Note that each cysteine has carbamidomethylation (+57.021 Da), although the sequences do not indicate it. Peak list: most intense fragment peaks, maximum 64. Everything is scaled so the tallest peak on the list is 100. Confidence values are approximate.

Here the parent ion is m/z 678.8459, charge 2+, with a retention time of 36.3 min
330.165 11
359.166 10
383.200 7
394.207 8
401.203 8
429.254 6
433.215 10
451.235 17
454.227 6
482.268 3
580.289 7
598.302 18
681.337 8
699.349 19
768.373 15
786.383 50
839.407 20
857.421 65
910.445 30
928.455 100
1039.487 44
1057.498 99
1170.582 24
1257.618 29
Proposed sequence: VSIEAASTFGW(kyn)GK - 0.85
Molecular formula: C61H93N15O20
Calculated mass: 1355.6721 Da
Explained intensity: 93%
Order taken from the database: W11-K13
Fragment ions:
330.165 11 int(SIE)
359.166 10 unknown
383.200 7 unknown
394.207 8 y3
401.203 8 int(SIEA)
429.254 6 unknown
433.215 10 unknown
451.235 17 y4
454.227 6 unknown
482.268 3 b5-H2O
580.289 7 unknown
598.302 18 y5
681.337 8 y6-H2O
699.349 19 y6
768.373 15 y7-H2O
786.383 50 y7
839.407 20 y8-H2O
857.421 65 y8
910.445 30 y9-H2O
928.455 100 y9
1039.487 44 y10-H2O
1057.498 99 y10
1170.582 24 y11
1257.618 29 y12

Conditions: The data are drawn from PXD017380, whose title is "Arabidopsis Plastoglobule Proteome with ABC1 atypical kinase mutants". Taxon: Arabidopsis thaliana. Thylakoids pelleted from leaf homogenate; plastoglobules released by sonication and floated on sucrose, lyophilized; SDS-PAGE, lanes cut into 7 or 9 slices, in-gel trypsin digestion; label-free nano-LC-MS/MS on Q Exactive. Conditions of this sample: strain: Col-0; time: 2.5 weeks growth; medium: soil, 16 hour photoperiod. The protease used was trypsin. Acquisition instrument: Q Exactive.